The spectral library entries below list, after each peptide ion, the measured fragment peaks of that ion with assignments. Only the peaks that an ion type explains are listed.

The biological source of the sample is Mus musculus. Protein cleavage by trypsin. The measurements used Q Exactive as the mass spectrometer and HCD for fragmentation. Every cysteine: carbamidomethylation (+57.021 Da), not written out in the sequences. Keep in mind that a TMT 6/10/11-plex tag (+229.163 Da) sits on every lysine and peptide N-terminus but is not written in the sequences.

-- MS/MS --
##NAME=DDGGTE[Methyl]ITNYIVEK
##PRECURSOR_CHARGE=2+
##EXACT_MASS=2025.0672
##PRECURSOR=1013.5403
m/z (Th),INTENSITY,assignment
136.076,110,Y immonium
216.098,50,int(TN)
230.170,999,whole tag
277.155,33,int(YI)
345.197,423,b1
359.249,33,y1-NH3
376.275,828,y1
379.161,54,int(TNY)
460.224,909,b2
487.307,84,y2-H2O
505.318,516,y2
517.246,118,b3
546.271,47,a4
574.267,142,b4
604.386,540,y3
647.318,180,a5
657.302,133,b5-H2O
675.313,264,b5
717.470,175,y4
790.377,156,a6
800.361,122,b6-H2O
818.372,502,b6
880.533,138,y5
903.462,71,a7
931.456,234,b7
994.576,74,y6
1004.536,66,precursor-H2O(2+)
1005.036,90,precursor-H2O(2+) isotope
1032.501,89,b8
1095.622,131,y7
1128.536,44,b9-H2O
1146.546,145,b9
1208.707,48,y8
1281.613,48,a10
1282.619,70,a10 isotope
1309.609,134,b10
1422.694,48,b11
1423.701,64,b11 isotope
1521.756,44,b12
1566.850,39,y12
1650.797,34,b13
Estimated confidence: probable, 90%

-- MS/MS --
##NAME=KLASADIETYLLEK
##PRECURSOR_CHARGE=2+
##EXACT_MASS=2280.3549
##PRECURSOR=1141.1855
m/z (Th),INTENSITY,assignment
136.076,47,Y immonium
230.170,999,whole tag
376.275,744,y1
505.320,369,y2
559.436,71,a1
587.428,565,b1
618.401,342,y3
643.890,72,b8(2+)
672.511,44,a2
685.407,270,b9-H2O(2+)
700.510,93,b2
731.485,68,y4
766.943,58,b10-H2O(2+)
767.433,56,b10-NH3(2+)
771.549,83,b3
775.945,58,b10(2+)
894.555,48,y5
1044.642,321,b6
1124.631,50,y7
1132.676,57,precursor-NH3(2+)
1237.723,54,y8
1286.770,158,b8
Estimated confidence: confident, 99%